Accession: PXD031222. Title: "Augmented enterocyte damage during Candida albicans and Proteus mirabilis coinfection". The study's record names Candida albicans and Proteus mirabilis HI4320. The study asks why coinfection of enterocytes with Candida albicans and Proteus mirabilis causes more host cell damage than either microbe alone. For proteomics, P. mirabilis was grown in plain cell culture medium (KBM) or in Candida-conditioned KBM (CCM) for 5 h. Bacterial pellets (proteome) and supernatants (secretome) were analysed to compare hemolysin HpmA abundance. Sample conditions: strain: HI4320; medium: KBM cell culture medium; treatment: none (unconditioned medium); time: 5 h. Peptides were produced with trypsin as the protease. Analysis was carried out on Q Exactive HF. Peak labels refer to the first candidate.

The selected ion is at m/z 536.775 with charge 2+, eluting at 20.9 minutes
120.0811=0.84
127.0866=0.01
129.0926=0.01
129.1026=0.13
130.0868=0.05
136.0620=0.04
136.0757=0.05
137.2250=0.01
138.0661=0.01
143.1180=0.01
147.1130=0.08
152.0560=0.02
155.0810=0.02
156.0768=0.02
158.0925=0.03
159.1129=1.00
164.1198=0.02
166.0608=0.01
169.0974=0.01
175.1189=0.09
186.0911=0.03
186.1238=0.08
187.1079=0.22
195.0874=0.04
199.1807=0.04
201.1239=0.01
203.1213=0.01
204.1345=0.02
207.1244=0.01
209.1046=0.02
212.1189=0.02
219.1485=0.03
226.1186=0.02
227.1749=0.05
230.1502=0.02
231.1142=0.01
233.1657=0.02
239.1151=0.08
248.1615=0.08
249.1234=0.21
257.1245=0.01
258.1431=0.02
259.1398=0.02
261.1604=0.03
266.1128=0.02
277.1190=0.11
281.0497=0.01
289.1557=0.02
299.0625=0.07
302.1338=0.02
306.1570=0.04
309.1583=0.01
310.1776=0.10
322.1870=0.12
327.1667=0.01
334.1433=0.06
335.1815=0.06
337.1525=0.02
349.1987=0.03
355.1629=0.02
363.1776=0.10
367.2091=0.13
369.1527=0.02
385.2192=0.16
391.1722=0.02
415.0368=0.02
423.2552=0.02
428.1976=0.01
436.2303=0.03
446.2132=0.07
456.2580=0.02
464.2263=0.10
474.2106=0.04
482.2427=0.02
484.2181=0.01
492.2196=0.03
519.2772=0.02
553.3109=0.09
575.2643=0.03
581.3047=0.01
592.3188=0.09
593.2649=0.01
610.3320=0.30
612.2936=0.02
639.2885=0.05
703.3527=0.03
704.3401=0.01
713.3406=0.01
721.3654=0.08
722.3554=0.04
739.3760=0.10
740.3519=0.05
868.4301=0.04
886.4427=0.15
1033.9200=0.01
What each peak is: a2 at 159.1129, imm. F at 120.0811, y6 at 610.3320, b2 at 187.1079, internal FE-CO at 249.1234, y3 at 385.2192, y8 at 886.4427, y1-H2O at 129.1026, y3-H2O at 367.2091, internal FE at 277.1190, y7 at 739.3760, internal GPAH at 363.1776, y6-H2O at 592.3188, y5 at 553.3109, y1 at 147.1130, internal HT at 239.1151, y7-H2O at 721.3654, y2 at 248.1615, internal FEG at 334.1433, y1-NH3 at 130.0868, y7-NH3 at 722.3554, y8-H2O at 868.4301, internal PAH at 306.1570, y2-H2O at 230.1502, internal AH at 209.1046, internal GP at 155.0810, y4 at 456.2580, internal GPA at 226.1186, internal EGPA at 355.1629, b2-H2O at 169.0974, internal GP-CO at 127.0866
Possible sequences:
* SVFEGPAHTK [0.99]
PTMs: none
Bonds covered: 8 of 9
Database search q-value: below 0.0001
From protein: Type VI secretion system contractile sheath large subunit (PMI0748, B4ET60)
Residues the ladder does not order: S1-V2